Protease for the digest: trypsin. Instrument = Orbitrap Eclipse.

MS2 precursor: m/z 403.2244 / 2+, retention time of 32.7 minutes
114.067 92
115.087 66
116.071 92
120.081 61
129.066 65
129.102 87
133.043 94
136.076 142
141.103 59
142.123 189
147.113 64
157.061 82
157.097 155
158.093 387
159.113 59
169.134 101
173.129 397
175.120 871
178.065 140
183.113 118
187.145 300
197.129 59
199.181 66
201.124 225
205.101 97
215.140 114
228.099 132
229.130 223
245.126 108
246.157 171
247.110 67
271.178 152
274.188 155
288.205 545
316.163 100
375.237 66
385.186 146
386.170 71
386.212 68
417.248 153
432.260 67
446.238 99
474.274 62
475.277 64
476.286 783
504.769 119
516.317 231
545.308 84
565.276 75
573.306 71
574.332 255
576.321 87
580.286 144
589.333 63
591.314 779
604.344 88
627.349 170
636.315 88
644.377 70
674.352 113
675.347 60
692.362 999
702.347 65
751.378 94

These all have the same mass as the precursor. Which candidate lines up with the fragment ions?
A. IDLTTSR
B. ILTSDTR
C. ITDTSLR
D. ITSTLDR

C

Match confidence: very high, 99%
Ion assignments:
158.09 y1-NH3
173.13 int(SL-CO)
175.12 y1
183.11 int(SL-H2O)
187.15 a2
197.13 b2-H2O
201.12 int(SL)
215.14 b2
271.18 y2-NH3
288.21 y2
375.24 y3
476.29 y4
573.31 y5-H2O
591.31 y5
674.35 y6-H2O
692.36 y6